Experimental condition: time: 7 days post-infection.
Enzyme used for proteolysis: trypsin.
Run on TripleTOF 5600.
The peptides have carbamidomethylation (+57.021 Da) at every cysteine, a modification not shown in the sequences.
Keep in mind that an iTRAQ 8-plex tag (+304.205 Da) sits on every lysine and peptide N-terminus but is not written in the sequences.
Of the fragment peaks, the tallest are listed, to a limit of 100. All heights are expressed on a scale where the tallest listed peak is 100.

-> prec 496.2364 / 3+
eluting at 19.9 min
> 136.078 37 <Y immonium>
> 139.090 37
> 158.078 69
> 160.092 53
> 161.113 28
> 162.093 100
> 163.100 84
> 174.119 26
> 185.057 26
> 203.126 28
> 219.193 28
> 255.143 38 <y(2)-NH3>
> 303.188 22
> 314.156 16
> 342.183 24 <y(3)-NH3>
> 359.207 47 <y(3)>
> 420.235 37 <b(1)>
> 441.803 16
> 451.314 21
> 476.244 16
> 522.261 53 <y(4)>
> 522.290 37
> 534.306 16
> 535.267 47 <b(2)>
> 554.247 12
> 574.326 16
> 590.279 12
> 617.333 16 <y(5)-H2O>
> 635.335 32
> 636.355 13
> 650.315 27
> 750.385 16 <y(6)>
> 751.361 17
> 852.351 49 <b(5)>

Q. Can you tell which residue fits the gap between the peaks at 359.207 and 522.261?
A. A residue mass of 163.063, that of tyrosine (Y), matches the observed gap of 163.054.

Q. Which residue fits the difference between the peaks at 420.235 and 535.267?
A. That is a gap of 115.032, so it matches aspartate (D) (residue mass 115.027).

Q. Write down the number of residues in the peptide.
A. It has 10 residues.

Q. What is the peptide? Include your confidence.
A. {"DDDSDLYSPR": 0.99}